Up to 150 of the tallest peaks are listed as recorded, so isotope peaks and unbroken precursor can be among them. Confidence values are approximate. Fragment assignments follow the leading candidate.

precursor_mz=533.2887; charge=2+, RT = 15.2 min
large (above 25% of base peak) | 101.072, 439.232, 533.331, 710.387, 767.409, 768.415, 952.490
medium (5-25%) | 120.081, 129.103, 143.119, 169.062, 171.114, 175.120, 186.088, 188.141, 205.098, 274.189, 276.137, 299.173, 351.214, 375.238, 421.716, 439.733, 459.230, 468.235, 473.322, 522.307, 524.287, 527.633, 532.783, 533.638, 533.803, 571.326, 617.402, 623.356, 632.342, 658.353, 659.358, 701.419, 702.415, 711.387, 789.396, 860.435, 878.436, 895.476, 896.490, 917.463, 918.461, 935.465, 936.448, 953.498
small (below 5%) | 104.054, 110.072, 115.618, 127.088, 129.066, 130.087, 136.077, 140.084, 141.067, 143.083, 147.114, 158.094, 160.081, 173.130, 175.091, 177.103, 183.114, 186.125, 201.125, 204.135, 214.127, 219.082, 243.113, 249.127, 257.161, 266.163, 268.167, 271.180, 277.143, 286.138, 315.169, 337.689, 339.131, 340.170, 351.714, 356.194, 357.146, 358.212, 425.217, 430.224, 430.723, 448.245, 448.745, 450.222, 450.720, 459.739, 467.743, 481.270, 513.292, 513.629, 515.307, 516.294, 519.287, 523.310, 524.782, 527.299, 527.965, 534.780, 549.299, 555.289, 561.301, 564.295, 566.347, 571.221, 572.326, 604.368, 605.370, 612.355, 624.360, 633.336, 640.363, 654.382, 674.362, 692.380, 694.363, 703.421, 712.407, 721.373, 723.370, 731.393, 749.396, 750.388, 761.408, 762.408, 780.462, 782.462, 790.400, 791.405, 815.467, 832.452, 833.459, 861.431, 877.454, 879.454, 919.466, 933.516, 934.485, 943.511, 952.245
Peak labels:
175.120  y_1
274.189  y_2
375.238  y_3
522.307  y_4
623.356  y_5
710.387  y_6
767.409  y_7
895.476  y_8
952.490  y_9
171.114  b_2
299.173  b_3
356.194  b_4
158.094  y_1-NH3
257.161  y_2-NH3
358.212  y_3-NH3
692.380  y_6-H2O
749.396  y_7-H2O
750.388  y_7-NH3
877.454  y_8-H2O
878.436  y_8-NH3
439.232  y_8-H2O++
934.485  y_9-H2O
935.465  y_9-NH3
467.743  y_9-H2O++
468.235  y_9-NH3++
425.217  b_5-H2O
143.119  a_2
271.180  a_3
524.287  p-H2O++
524.782  p-NH3++
173.130  int. TV-CO
183.114  int. TV-H2O
186.088  int. GQ
201.125  int. TV
243.113  int. GQG
249.127  int. TF
101.072  imm Q
120.081  imm F
439.733  y_8-H2O++ iso1
523.310  y_4 iso1
624.360  y_5 iso1
711.387  y_6 iso1
768.415  y_7 iso1
953.498  y_9 iso1
First choice: LGQGSTFTVR - 0.99
Chemical formula: C46H76N14O15
Calculated mass: 1064.5615 Da
Mass error: +1.3 ppm
Matched intensity: 55%
Backbone bonds with an ion: 9 of 9
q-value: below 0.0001
Organism: Acididesulfobacillus acetoxydans

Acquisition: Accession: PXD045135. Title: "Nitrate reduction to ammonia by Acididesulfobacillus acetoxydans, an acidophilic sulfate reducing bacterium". organism=Acididesulfobacillus acetoxydans. Conditions of this sample: strain: DSM 29876; material: cells; medium: anoxic basal medium with glycerol and yeast extract; time: mid-exponential phase; treatment: nitrate as electron acceptor (20 mM nitrate). Digested with trypsin. The instrument in this experiment was Orbitrap Exploris 480; ions were fragmented by HCD.